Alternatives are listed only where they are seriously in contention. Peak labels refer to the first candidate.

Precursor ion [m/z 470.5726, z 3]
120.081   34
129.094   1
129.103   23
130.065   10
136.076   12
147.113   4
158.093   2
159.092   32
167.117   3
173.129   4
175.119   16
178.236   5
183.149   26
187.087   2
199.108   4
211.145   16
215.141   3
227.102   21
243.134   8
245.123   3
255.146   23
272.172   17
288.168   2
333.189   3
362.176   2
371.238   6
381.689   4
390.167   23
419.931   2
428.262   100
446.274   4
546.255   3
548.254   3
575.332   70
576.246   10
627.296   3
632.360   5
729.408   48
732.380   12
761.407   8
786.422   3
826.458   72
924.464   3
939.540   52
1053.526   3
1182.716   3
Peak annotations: y1 at 175.119, y2 at 272.172, y3 at 371.238, y4 at 428.262, y5 at 575.332, y5++ at 288.168, y6 at 761.407, y7 at 924.464, y8 at 1053.526, y1-NH3 at 158.093, y2-NH3 at 255.146, PE-CO internal at 199.108, PE internal at 227.102, PEY internal at 390.167, PEYW internal at 576.246, immonium F at 120.081, immonium Y at 136.076, immonium W at 159.092
Shortlist:
1. MKPEYWFGVPR	high, 99%
Modifications: none | Formula: C68H96N16O15S | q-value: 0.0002 | Neutral mass: 1408.696 Da

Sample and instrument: Species in the dataset: Spodoptera frugiperda and Trichoplusia ni. Peptides were generated by digestion with trypsin. Fragment m/z values are singly charged equivalents where a charge could be assigned, and as recorded otherwise.